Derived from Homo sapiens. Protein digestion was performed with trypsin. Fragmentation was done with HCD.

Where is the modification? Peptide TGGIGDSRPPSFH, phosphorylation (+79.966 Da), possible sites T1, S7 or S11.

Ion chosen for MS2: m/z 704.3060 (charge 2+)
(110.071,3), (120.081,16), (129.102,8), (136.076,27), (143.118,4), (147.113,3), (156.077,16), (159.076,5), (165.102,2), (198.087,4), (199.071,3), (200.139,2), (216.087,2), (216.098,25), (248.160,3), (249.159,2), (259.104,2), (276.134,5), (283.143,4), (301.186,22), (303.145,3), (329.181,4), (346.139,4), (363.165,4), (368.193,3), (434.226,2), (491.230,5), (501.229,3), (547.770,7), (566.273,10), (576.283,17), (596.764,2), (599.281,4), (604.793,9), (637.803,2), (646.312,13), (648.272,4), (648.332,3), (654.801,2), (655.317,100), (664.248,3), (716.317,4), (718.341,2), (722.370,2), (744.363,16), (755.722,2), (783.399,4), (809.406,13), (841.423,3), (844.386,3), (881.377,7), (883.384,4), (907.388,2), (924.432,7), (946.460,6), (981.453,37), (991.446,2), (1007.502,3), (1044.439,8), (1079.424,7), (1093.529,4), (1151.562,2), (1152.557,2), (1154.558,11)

A modification at S11 accounts for y5 at 664.248, b8 at 744.363 and b9 at 841.423, whereas one at S7 does not. Ion evidence (b3 at 216.098, b8 at 744.363 and y9 at 1079.424) fits S11, not T1. Site assignment: S11 (TGGIGDSRPPS(ph)FH).

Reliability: 0.99
Assigned peaks: 655.317 = precursor-H3PO4(2+); 981.453 = y9-H3PO4; 216.098 = b3; 301.186 = a4; 576.283 = y11-H3PO4(2+); 120.081 = imm F; 156.077 = y1; 744.363 = b8; 809.406 = y7-H3PO4; 1154.558 = b12-H3PO4; 566.273 = y5-H3PO4; 604.793 = y12-H3PO4(2+); 924.432 = y8-H3PO4; 547.770 = y10-H3PO4(2+); 1079.424 = y9; 159.076 = b2; 491.230 = y9-H3PO4(2+); 329.181 = b4; 198.087 = b3-H2O; 303.145 = y2; 664.248 = y5; 1007.502 = b11-H3PO4; 501.229 = b6; 368.193 = b5-H2O; 110.071 = imm H; 841.423 = b9; 722.370 = y6-H3PO4; 907.388 = y7; 1152.557 = y11-H3PO4 isotope; 1151.562 = y11-H3PO4; 596.764 = y10(2+)